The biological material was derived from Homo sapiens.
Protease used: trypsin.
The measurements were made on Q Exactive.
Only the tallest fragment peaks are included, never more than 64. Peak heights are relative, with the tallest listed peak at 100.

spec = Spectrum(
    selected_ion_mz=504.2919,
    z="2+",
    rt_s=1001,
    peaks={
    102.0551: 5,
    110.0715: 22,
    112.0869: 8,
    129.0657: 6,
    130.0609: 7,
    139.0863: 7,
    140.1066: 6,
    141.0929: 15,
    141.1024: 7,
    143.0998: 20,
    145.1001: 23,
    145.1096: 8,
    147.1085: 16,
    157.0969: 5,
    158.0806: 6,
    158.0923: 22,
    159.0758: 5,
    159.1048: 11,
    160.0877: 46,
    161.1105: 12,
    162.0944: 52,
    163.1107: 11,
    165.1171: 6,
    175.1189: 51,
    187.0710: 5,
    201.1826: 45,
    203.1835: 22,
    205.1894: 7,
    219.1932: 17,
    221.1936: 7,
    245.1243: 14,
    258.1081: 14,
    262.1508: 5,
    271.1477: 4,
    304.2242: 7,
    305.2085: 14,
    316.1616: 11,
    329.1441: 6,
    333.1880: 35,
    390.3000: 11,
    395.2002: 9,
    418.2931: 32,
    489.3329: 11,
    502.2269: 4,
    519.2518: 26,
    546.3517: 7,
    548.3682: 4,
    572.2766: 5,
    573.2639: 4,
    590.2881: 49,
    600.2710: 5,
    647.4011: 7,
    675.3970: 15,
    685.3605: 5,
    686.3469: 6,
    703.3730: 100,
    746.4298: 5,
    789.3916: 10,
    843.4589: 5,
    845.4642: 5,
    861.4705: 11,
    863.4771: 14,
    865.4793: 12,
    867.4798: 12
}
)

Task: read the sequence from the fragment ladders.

Precursor at m/z 504.2919 and 2+, hence neutral mass 1006.569 Da.

y ladder (C-terminus first), start = water + proton (19.018):
y1 175.1189: +156.1011 = R
y2 262.1508: +87.0319 = S
y3 333.1880: +71.0372 = A
y? 519.2518: +186.0638 = perhaps W, or A + D, or E + G (order unknown)
y? 590.2881: +71.0363 = A
Difference between MH+ and the last y ion: 417.29 = L/I with the terminal +304.21

b ladder as read from the N-terminus, with a proton (1.007) as the base:
b1 418.2931: +417.2858 = L/I with the terminal +304.21
b2 489.3329: +71.0398 = A
b3 546.3517: +57.0188 = G
b4 675.3970: +129.0453 = E
b5 746.4298: +71.0328 = A
Step from the last b ion to MH+ less water: 243.14 = perhaps R + S (order unknown)

The assignment is (itraq8)-IAGEASR, and calculation gives its mass as 1006.571 Da. Caveat: nothing in these steps tells L from I.

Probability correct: 99%
Fragment matches:
175.1189	y1
262.1508	y2
333.1880	y3
519.2518	y5
590.2881	y6
418.2931	b1
489.3329	b2
546.3517	b3
675.3970	b4
746.4298	b5
158.0923	y1-NH3
245.1243	y2-NH3
316.1616	y3-NH3
502.2269	y5-NH3
572.2766	y6-H2O
573.2639	y6-NH3
390.3000	a1
647.4011	a4
258.1081	int. AGE
329.1441	int. AGEA
102.0551	immonium E
112.0869	immonium R-NH3